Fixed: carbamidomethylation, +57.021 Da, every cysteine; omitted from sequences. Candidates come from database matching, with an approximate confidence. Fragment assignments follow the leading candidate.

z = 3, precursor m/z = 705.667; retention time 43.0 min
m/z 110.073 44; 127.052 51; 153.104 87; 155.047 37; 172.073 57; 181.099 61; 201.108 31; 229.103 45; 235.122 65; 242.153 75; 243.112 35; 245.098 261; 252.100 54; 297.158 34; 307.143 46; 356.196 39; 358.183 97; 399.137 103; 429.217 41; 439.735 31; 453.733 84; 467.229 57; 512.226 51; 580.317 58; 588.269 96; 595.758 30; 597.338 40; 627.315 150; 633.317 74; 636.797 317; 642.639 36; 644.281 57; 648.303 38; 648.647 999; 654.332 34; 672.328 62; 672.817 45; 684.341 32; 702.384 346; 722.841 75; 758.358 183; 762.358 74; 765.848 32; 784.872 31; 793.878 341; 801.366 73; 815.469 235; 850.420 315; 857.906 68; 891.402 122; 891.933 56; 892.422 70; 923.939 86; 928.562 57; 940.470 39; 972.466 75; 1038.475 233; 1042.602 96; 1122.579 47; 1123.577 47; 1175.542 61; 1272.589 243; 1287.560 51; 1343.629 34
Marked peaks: 110.073 imm. H | 155.047 b2-NH3 | 172.073 b2 | 235.122 int. PH | 245.098 int. PM[+15.9949] | 252.100 b3-NH3 | 358.183 int. PM[+15.9949]L | 399.137 b4-NH3 | 429.217 int. PM[+15.9949]LA | 512.226 b5-NH3 | 588.269 y9^2+ | 633.317 y5 | 636.797 y10^2+ | 648.647 y17^3+ | 722.841 y12^2+ | 758.358 y13^2+ | 762.358 y6 | 784.872 y14-H2O^2+ | 793.878 y14^2+ | 850.420 y15^2+ | 891.402 y7 | 923.939 y16^2+ | 940.470 b10 | 972.466 y17^2+ | 1038.475 y8 | 1175.542 y9 | 1272.589 y10 | 1343.629 y11
Top hit: GNPM[+15.9949]LAATAPHFEESWGQR, almost certain
PTMs: oxidation on M4; Molecular formula: C92H135N27O29S; Matched intensity: 63%; Protein: Sterile alpha motif domain-containing protein 7 (SAMD7, Q7Z3H4); Position in protein: 162-180; Measured neutral mass: 2113.979 Da

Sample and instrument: Sample origin: Homo sapiens. Tandem mass spectra were obtained by HCD.